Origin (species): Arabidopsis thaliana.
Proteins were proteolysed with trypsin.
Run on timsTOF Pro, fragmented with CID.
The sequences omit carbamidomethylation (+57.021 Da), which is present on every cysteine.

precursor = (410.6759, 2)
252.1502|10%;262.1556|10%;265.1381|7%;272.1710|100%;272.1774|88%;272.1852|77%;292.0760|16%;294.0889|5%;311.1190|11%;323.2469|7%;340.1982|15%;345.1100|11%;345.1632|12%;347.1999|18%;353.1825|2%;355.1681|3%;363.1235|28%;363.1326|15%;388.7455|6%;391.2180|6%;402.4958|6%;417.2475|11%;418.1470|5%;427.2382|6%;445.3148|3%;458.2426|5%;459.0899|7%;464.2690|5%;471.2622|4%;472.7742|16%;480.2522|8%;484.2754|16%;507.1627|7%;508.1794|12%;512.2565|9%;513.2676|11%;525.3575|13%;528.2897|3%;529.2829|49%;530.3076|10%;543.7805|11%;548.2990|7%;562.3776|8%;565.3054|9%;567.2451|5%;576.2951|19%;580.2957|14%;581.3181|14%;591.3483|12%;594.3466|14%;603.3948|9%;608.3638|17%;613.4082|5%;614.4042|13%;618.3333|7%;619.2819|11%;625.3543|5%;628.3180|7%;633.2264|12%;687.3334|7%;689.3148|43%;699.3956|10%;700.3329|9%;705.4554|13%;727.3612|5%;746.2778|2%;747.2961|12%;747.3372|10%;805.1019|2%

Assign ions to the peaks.
* 272.1710 = y2
* 458.2426 = y4
* 529.2829 = y5
* 265.1381 = y5(2+)
* 689.3148 = y6
* 345.1632 = y6(2+)
* 292.0760 = b2
* 363.1235 = b3
* 512.2565 = y5-17
* 345.1100 = b3-18

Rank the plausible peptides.
MCAADPR, 0.85

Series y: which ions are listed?
y2, y4, y5 and y6.

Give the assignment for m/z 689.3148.
Identity of m/z 689.3148: y6 - the last 6 residues (CAADPR), charge 1+.